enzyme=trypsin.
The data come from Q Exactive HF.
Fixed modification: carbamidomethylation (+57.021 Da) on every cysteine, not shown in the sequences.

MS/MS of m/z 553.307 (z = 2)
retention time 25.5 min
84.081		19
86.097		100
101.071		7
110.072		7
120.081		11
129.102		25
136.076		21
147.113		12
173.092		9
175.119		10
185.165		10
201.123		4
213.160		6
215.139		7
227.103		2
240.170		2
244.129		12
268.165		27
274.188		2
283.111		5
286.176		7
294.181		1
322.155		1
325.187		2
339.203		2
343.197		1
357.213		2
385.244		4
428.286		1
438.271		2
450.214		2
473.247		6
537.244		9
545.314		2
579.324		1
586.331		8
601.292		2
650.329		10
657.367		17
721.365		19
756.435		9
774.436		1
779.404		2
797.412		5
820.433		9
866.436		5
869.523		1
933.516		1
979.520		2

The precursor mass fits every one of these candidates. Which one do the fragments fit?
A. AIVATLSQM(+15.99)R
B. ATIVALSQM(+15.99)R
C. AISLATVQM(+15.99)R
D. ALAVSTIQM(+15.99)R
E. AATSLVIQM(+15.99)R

Option B: ATIVALSQM(+15.99)R. The matched b and y ions number 5 for A, 11 for B, 6 for C, 3 for D and 4 for E.

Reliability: 99%
Explained peaks: immonium L/I (86.097); b_3-H2O (268.165); y_6 (721.365); y_6-CH4SO (657.367); y_1 (175.119); internal-IV-CO (185.165); y_5 (650.329); b_2 (173.092); y_4 (537.244); y_7 (820.433); y_7-CH4SO (756.435); y_5-CH4SO (586.331); immonium Q (101.071); internal-TI (215.139); b_3 (286.176); y_4-CH4SO (473.247); internal-IV (213.160); internal-LS (201.123); b_4 (385.244); b_5-H2O (438.271); y_3 (450.214); y_8 (933.516); y_8-CH4SO (869.523); y_2 (322.155)